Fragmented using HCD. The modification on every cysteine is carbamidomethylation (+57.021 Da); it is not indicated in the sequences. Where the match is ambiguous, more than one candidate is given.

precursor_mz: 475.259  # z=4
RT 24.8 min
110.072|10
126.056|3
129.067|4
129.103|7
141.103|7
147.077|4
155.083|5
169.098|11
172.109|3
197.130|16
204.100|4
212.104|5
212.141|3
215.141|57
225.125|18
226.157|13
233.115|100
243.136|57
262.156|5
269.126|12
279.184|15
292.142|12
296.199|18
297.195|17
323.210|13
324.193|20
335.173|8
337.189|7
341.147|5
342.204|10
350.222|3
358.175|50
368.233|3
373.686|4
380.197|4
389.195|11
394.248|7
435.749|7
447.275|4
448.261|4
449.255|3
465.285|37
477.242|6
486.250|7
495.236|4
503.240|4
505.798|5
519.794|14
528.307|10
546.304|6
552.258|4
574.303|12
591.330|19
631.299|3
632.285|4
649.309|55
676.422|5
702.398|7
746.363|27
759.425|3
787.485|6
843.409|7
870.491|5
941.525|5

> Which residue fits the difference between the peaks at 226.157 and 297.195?
The gap is 71.038, which matches alanine (A), residue mass 71.037.

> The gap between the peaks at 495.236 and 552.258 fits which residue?
Taking the difference yields 57.022, in agreement with glycine (G), residue mass 57.021.

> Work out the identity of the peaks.
147.077 → y1
204.100 → y2
358.175 → y4
495.236 → y5
552.258 → y6
649.309 → y7
746.363 → y8
373.686 → y8 2+
843.409 → y9
226.157 → b2
297.195 → b3
394.248 → b4
465.285 → b5
787.485 → b8
528.307 → b11 2+
702.398 → b15 2+
129.067 → y1-H2O
341.147 → y4-NH3
632.285 → y7-NH3
279.184 → b3-H2O
447.275 → b5-H2O
448.261 → b5-NH3
519.794 → b11-NH3 2+
212.104 → PGG internal
269.126 → PGN internal
292.142 → PGH internal
323.210 → PPK internal
337.189 → PAPA internal
389.195 → PPGH internal
486.250 → PPPGH internal
503.240 → PGHPGG internal
591.330 → PPKPGN internal
110.072 → imm(H)

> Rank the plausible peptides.
- KPAPAPPKPGNPPPGHPGGQ (prob. 0.99)